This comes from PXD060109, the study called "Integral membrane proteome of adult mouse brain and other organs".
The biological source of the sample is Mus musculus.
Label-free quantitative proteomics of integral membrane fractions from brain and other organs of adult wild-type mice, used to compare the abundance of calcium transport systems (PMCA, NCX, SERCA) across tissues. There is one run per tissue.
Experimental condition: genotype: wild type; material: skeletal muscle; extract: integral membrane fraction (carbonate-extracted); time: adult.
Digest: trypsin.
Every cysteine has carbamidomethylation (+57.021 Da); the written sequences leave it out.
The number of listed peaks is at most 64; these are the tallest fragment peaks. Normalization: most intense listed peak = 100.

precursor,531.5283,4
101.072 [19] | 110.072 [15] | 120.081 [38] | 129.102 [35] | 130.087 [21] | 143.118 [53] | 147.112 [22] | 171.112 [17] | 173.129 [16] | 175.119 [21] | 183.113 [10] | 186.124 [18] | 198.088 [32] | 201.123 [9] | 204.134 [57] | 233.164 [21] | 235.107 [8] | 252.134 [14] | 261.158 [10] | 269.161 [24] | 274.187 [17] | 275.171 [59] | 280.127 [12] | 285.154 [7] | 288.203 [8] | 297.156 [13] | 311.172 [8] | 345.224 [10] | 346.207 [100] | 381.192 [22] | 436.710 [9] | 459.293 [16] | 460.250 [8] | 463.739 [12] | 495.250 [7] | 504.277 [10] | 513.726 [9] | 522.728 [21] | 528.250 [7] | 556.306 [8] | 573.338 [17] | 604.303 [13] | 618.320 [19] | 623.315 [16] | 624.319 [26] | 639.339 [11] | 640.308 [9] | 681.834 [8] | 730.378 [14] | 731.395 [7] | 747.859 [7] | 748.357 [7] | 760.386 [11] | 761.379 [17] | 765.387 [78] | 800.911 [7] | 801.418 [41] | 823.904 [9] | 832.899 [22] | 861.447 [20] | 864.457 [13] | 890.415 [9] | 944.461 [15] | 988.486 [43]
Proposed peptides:
#1 AVNQDKKNM[Oxidation]LFSGTNIAAGK - confident, 99%
Elemental formula: C90H151N27O30S; Error: +0.0 ppm; Residues whose order the peaks leave open: A1-V2, Q4-D5, K6-S12, G13-T14
Fragment assignments: 147.112 y1 +K, 204.134 y2 +G, 275.171 y3 +A, 346.207 y4 +A, 459.293 y5 +I, 573.338 y6 +N, 731.395 y8 +GT, 171.112 b2 +AV, 285.154 b3 +N, 528.250 b5 +QD, 832.899 b15(2+), 129.102 y1-H2O, 130.087 y1-NH3, 186.124 y2-H2O, 556.306 y6-NH3, 801.418 y9-NH3, 604.303 y12-H2O(2+), 823.904 b15-H2O(2+), 143.118 a2, 233.164 LF-CO internal, 235.107 FS internal, 261.158 LF internal, 101.072 imm Q, 120.081 imm F